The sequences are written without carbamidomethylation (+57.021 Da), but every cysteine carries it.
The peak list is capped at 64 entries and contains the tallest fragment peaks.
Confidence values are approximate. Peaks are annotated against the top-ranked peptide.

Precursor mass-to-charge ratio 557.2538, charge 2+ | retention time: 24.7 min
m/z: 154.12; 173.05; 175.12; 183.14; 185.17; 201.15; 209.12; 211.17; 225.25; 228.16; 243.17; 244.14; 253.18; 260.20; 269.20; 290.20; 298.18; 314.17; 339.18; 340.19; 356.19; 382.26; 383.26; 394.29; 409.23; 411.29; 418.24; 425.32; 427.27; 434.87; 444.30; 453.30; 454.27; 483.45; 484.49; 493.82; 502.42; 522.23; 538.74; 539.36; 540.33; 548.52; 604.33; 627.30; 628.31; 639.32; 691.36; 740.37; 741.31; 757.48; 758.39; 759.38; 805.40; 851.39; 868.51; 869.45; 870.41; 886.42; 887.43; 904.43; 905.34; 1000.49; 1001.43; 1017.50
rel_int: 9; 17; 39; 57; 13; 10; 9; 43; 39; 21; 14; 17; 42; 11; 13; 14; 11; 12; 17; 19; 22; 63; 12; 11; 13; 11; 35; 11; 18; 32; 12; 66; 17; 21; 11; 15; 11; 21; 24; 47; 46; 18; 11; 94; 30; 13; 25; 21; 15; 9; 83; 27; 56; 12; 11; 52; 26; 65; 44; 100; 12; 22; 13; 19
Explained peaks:
175.12 → y1
290.20 → y2
453.30 → y3
540.33 → y4
627.30 → y5
314.17 → y5^2+
758.39 → y6
886.42 → y7
1000.49 → y8
228.16 → b2
356.19 → b3
740.37 → y6-18
211.17 → b2-17
339.18 → b3-17
548.52 → precursor-18^2+
454.27 → y3 isotope
628.31 → y5 isotope
759.38 → y6 isotope
887.43 → y7 isotope
1001.43 → y8 isotope
Putative peptide: LNQMSSYDR
Conf.: confident, 99%
Close rivals: none found
Mods: none
Chemical formula: C45H72N14O17S
Theoretical neutral mass: 1112.4921 Da
Mass error: +0.9 ppm
Intensity explained: 41%
Bonds covered: 8 of 8
Neutral mass: 1112.493 Da

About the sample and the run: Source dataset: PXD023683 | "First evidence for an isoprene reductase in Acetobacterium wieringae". An anaerobic enrichment culture dominated by Acetobacterium wieringae (with a minor Comamonas sp.) was grown on H2/bicarbonate with or without isoprene to find proteins involved in isoprene reduction to methylbutene. Label-free comparative metaproteomics of replicate cultures from both conditions was combined with metagenome-assembled genomes. Experimental condition: organism: enrichment culture (Acetobacterium wieringae and Comamonas sp.); material: cells; medium: H2/bicarbonate minimal medium; treatment: isoprene; time: 10 days. Proteins were cut into peptides with trypsin. How were the spectra acquired? On Orbitrap Fusion Lumos, using HCD. The fragment scans are low resolution (about ±0.5 m/z).